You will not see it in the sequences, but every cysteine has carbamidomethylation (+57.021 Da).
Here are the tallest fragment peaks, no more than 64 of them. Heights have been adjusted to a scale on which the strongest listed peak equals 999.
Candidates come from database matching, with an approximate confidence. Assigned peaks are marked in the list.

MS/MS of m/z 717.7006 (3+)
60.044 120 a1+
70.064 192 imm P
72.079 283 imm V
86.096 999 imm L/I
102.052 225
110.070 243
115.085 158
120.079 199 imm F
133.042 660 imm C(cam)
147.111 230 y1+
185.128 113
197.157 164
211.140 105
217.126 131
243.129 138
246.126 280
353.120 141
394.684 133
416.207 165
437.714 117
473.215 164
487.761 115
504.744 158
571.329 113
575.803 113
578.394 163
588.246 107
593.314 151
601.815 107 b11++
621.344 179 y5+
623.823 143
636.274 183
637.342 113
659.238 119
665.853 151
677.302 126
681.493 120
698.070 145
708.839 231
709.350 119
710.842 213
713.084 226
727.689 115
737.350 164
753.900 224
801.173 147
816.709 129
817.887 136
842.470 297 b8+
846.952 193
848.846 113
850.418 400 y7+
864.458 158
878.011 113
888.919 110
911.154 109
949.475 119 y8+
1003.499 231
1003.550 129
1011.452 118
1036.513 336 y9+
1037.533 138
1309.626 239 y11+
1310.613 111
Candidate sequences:
1) SKGVDELLCISVNDPFVMK (0.90)
Modifications: only the fixed ones
Formula: C94H155N23O30S2
Calculated monoisotopic mass: 2150.0752 Da
Mass error: +2.2 ppm
Cleavages seen: 6 of 18
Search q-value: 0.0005
Protein: Glutaredoxin-dependent peroxiredoxin (L484_001936, W9SEV0)
Measured neutral mass: 2150.080 Da
Residues the ladder does not order: S1-L8, C9-I10, N13-D14, P15-M18

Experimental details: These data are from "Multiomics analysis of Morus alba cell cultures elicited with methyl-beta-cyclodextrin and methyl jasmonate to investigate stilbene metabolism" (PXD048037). Taxon: Morus alba. Experimental condition: material: suspension culture cells; extract: total protein, phenol extraction, tryptic digest; treatment: control (unelicited); time: 72 h. Peptides were produced with trypsin as the protease. Instrument used: 6550 iFunnel Q-TOF LC/MS. Fragmentation used: CID.